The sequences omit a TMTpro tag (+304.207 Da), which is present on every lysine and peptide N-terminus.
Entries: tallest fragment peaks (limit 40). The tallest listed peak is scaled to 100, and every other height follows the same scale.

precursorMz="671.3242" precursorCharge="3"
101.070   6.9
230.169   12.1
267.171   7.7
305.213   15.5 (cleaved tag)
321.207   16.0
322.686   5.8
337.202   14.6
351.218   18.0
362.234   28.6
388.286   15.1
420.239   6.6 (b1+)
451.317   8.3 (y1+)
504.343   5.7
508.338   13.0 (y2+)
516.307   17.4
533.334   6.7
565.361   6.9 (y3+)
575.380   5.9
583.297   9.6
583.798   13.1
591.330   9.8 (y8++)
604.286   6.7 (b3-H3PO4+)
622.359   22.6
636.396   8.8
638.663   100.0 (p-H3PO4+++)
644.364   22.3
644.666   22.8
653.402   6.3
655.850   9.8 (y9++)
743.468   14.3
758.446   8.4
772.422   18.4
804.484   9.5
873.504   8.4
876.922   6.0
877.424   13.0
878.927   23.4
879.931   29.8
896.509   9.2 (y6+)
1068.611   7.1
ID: DS[+79.9663]DEERPSFGGK
Chance of being right: 90%
Modified residues: phosphorylation on S2 | Error: -1.8 ppm | Share of listed intensity explained: 31% | Neutral mass: 2010.951 Da | Order not fixed by the main ion series: S2-D3, E5-R6, P7-F9

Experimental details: The sample: fraction: 5. The protease used was trypsin. Ions fragmented via HCD.